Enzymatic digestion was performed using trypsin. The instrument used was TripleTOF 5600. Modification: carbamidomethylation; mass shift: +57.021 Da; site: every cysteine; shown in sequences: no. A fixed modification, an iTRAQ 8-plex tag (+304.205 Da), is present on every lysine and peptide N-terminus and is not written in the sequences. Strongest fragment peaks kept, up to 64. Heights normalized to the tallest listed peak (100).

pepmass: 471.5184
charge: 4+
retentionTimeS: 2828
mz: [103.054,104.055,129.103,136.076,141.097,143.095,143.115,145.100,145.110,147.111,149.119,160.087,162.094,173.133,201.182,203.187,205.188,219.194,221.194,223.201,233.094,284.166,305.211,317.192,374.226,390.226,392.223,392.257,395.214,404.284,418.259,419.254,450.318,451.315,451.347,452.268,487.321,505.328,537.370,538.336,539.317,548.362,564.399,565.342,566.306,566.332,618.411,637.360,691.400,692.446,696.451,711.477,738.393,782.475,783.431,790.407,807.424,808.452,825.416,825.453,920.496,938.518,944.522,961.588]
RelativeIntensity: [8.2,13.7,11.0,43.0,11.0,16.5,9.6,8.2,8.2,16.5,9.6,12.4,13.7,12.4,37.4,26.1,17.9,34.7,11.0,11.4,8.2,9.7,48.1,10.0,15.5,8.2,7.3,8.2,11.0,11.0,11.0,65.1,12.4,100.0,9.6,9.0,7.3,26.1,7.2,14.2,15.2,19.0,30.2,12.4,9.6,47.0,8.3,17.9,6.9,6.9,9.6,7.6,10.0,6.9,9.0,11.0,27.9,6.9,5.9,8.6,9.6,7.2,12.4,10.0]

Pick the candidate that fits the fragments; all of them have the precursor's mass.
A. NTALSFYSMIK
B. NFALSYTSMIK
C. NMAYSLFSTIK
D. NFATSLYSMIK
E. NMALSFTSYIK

Final answer: D, NFATSLYSMIK. The b and y ions that match come to 5 for A, 6 for B, 3 for C, 8 for D and 3 for E.

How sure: 99%
Annotated peaks:
M immonium: 104.06
Y immonium: 136.08
whole tag: 305.21
b1: 419.25
y1: 451.32
a2: 538.34
y2: 564.40
b2: 566.33
b3: 637.36
y4: 782.48
b5-H2O: 807.42
b5: 825.45
b6-H2O: 920.50
b6: 938.52